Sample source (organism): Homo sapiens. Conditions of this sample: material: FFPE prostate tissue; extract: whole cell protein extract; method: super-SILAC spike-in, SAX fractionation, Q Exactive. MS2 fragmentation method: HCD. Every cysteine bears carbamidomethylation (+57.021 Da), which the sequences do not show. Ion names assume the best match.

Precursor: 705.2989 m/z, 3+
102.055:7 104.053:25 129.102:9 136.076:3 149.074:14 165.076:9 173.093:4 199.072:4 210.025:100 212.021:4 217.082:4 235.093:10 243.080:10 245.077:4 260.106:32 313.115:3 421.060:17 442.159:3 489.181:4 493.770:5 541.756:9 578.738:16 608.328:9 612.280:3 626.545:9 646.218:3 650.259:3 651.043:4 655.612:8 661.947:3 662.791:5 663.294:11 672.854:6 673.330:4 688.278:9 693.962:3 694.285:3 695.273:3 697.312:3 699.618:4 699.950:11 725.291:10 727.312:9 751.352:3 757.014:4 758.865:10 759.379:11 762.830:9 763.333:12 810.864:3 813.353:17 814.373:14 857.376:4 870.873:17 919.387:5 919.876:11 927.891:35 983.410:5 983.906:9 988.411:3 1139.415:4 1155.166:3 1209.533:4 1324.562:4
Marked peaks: y(16)++ (927.891), b(2) (260.106), imm M (104.053), y(15)++ (870.873), y(14)++ (813.353), y(13)++ 13C (763.333), b(2)-NH3 (243.080), y(2) (235.093), y(13)++ (762.830), b(17)++ (983.906), y(12)++ (727.312), imm E (102.055), y(16)-NH3++ (919.387), y(17)-NH3++ (983.410), y(11)++ (662.791), y(2)-H2O (217.082), y(10) (1209.533), parent-NH3+++ (699.618), b(4) (489.181), y(3)-H2O++ (173.093), y(11) (1324.562)
Best hit: MQNDTAEN(+0.98)ETTEKEEKSE (confidence 99%)
PTMs: deamidation on N8; Calculated mass: 2112.8641 Da; Mass error: +5.1 ppm; Share of listed intensity explained: 38%; Bonds covered: 9 of 17; From protein: Caldesmon (CALD1, Q05682); Protein's organism: Homo sapiens